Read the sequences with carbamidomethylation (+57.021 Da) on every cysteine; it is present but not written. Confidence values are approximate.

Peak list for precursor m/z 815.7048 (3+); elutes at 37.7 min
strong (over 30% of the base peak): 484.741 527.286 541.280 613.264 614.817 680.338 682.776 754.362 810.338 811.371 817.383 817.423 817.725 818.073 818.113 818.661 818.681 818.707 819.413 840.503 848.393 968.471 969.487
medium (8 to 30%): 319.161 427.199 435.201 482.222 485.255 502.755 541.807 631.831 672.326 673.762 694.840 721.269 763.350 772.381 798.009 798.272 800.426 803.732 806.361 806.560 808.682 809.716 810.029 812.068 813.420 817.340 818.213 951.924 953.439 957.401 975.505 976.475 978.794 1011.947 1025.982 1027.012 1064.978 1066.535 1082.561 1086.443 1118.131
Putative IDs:
#1 SAIRDNDPVIFMESEQMYGDK 0.99
Modifications: none; Molecular formula: C104H161N27O37S2; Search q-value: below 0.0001; Measured neutral mass: 2444.093 Da
Peak identities: y(3) = 319.16, b(8)++ = 435.20, y(4) = 482.22, b(9)++ = 484.74, b(10)++ = 541.28, y(5) = 613.26, b(11)++ = 614.82, y(11)-H2O++ = 673.76, b(12)++ = 680.34, y(11)++ = 682.78, b(7)-H2O = 754.36, precursor-H2O+++ = 809.72, precursor-NH3+++ = 810.03, y(16)++ = 951.92, y(8) = 957.40, b(9) = 968.47, y(9) = 1086.44

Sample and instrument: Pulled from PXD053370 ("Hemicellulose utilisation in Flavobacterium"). The material is from Flavobacterium sp. F52. Conditions of this sample: material: whole cells; medium: minimal A medium with glucose. Proteolytic enzyme: trypsin. Instrument for these spectra: Orbitrap Fusion.